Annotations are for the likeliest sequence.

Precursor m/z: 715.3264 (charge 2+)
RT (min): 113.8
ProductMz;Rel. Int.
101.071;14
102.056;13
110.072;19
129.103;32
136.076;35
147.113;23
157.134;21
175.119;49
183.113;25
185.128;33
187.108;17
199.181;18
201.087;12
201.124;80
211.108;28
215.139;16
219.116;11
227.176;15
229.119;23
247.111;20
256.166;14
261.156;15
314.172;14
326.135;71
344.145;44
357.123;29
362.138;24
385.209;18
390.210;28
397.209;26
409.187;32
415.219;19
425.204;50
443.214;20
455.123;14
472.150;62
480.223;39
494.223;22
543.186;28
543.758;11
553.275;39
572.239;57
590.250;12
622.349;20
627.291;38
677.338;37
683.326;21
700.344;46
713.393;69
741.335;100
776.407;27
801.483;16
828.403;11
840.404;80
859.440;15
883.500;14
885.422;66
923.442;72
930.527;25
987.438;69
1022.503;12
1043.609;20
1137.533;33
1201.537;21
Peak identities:
102.06: a1+
175.12: y1+
201.12: a2+
211.11: b2-H2O+
219.12: internal VM(ox)-CO
229.12: b2+
247.11: internal VM(ox)
314.17: internal VDV
326.14: b3-H2O+
344.15: b3+
362.14: internal DVM(ox)
409.19: y3+
415.22: a4+
425.20: b4-H2O+
443.21: b4+
480.22: y4+
494.22: y8++
543.76: y9++
572.24: b5-H2O+
590.25: b5+
627.29: y5+
677.34: y6-CH4SO+
683.33: parent-CH4SO++
741.34: y6+
776.41: y7-CH4SO+
840.40: y7+
923.44: y8-CH4SO+
987.44: y8+
1022.50: y9-CH4SO+
1137.53: y10-CH4SO+
1201.54: y10+
Suggested sequence: EVDVM(ox)VNFASM(ox)R, probability 99%
Molecular formula: C59H96N16O21S2
Monoisotopic mass: 1428.6377 Da
Error: +0.4 ppm
Intensity explained: 57%
Bond coverage: 9 of 11
Residues whose order the peaks leave open: E1-V2, S10-M11

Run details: The specimen is from Drosophila melanogaster. Conditions of this sample: strain: S2R+; material: cells; genotype: control knockdown (lacZ dsRNA). The sample was digested using trypsin. Instrument used: Q Exactive Plus. Fragmentation used: HCD.